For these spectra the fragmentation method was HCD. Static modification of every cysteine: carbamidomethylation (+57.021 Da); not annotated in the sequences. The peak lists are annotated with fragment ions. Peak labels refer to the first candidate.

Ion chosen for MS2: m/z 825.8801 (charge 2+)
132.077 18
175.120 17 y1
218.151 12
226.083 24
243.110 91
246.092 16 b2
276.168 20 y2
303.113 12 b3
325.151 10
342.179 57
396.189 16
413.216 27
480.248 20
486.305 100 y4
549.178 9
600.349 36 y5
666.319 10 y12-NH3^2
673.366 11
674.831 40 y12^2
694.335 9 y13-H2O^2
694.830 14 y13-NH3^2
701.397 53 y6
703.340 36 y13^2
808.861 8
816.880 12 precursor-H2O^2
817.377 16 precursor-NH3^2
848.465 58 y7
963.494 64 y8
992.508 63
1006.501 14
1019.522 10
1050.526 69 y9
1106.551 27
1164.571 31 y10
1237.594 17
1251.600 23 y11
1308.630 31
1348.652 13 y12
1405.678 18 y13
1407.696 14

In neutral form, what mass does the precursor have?
The expression (m/z − 1.00728) × 2 evaluates to 1649.746 Da.

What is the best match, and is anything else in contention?
MNGPSNSDFTNPLTR
Conf.: fairly confident, 90%

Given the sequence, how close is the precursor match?
From the calculated m/z, 825.8807, an error of -0.7 ppm follows.

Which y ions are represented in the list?
y1, y2, y4, y5, y6, y7, y8, y9, y10, y11, y12 and y13.